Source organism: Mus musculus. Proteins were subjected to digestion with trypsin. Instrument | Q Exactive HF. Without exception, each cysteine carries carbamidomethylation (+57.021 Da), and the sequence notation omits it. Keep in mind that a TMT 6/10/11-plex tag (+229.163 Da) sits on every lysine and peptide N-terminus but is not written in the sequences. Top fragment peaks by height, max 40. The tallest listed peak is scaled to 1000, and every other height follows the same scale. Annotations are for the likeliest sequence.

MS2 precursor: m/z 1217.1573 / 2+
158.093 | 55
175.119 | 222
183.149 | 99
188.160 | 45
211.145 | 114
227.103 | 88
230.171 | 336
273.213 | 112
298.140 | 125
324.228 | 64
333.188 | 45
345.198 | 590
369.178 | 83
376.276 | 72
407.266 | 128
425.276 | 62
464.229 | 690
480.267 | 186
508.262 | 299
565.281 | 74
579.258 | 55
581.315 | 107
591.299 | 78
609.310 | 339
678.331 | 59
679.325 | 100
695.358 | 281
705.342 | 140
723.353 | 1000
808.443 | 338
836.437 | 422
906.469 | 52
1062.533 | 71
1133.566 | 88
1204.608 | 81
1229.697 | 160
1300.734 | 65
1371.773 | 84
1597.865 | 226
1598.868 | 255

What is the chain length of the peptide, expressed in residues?
The peptide is 20 residues long.

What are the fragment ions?
175.119 (y1); 333.188 (y3); 464.229 (y4); 579.258 (y5); 906.469 (y8); 1229.697 (y11); 1300.734 (y12); 1371.773 (y13); 1597.865 (y15); 345.198 (b1); 508.262 (b2); 609.310 (b3); 723.353 (b4); 836.437 (b5); 1062.533 (b7); 1133.566 (b8); 1204.608 (b9); 158.093 (y1-NH3); 591.299 (b3-H2O); 705.342 (b4-H2O); 480.267 (a2); 581.315 (a3); 695.358 (a4); 808.443 (a5); 183.149 (internal LP-CO); 211.145 (internal LP); 227.103 (internal PE); 298.140 (internal PEA); 324.228 (internal PLL); 369.178 (internal PEAA); 425.276 (internal PLLT); 230.171 (tag ion); 1598.868 (y15 isotope)

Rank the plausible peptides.
- DYTNLPEAAPLLTILDMSAR (99%)

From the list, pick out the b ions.
b1, b2, b3, b4, b5, b7, b8 and b9.

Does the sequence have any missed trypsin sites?
Missed sites: 0.